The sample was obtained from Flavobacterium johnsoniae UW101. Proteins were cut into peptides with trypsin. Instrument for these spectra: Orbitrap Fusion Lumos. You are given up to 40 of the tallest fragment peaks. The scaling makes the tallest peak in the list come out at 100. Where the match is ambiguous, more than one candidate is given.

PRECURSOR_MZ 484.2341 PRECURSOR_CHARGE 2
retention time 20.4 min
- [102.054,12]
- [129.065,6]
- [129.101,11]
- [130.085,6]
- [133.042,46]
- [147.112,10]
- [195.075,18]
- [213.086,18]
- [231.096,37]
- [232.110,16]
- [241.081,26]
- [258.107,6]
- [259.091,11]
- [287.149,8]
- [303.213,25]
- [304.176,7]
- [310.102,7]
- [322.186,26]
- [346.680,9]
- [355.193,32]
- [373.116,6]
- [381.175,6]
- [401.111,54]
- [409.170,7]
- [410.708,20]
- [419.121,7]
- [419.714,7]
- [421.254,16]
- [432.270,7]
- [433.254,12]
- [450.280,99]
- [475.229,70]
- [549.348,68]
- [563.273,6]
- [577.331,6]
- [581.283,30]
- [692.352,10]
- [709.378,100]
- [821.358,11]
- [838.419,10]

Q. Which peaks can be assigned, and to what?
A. y1 +K 147.112; y2 +R 303.213; y3 +F 450.280; y4 +V 549.348; y5 +C[Carbamidomethyl] 709.378; y5++ 355.193; y6 +E 838.419; y6++ 419.714; b2 +EE 259.091; b3 +C[Carbamidomethyl] 419.121; b6 +VFR 821.358; y1-H2O 129.101; y1-NH3 130.085; y3-H2O 432.270; y3-NH3 433.254; y5-NH3 692.352; y5-NH3++ 346.680; y6-H2O++ 410.708; b2-H2O 241.081; b3-H2O 401.111; a1 102.054; a2 231.096; p-H2O++ 475.229; int FR 304.176; int C[Carbamidomethyl]VFR 563.273; C(cam) immonium 133.042

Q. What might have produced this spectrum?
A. EEC[Carbamidomethyl]VFRK - 0.99

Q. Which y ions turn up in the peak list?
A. y1, y2, y3, y4, y5 and y6.

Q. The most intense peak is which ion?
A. For m/z 709.378, the assignment is y5: the last 5 residues (CVFRK), charge 1+.

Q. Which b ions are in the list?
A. b2, b3 and b6.